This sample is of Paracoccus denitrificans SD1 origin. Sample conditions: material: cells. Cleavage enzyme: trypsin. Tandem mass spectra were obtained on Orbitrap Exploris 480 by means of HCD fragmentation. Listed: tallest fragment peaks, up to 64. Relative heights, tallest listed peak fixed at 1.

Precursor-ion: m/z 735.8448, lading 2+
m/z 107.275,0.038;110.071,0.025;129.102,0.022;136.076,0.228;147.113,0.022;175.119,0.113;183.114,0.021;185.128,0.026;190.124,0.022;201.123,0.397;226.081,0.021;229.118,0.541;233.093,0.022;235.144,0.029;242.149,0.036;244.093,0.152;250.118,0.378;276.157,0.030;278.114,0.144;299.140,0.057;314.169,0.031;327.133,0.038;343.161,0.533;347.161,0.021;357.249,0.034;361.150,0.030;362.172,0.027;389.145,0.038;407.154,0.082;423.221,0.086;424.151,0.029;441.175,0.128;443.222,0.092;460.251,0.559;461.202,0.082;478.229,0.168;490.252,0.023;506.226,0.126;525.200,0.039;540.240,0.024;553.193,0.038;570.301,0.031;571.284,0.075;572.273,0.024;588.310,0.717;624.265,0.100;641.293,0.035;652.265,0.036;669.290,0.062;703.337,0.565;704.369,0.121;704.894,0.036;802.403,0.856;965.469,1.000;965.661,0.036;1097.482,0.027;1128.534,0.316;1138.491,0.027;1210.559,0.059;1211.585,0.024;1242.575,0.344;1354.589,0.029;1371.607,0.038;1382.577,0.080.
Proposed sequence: VENYYVDQPSTR
Reliability: 99%
Formula: C64H95N17O23
Backbone bonds with an ion: 9 of 11
Source protein: Biofilm-associated protein (bapA, A0A2Z6L7Z9)
Taxon: Paracoccus denitrificans
Annotation: 175.119 y1; 460.251 y4; 588.310 y5; 703.337 y6; 802.403 y7; 965.469 y8; 1128.534 y9; 1242.575 y10; 1371.607 y11; 229.118 b2; 343.161 b3; 506.226 b4; 669.290 b5; 443.222 y4-NH3; 570.301 y5-H2O; 571.284 y5-NH3; 1354.589 y11-NH3; 652.265 b5-NH3; 201.123 a2; 478.229 a4; 641.293 a5; 226.081 internal-EN-H2O; 244.093 internal-EN; 250.118 internal-NY-CO; 278.114 internal-NY; 299.140 internal-YY-CO; 327.133 internal-YY; 389.145 internal-ENY-H2O; 407.154 internal-ENY; 441.175 internal-NYY; 136.076 imm(Y)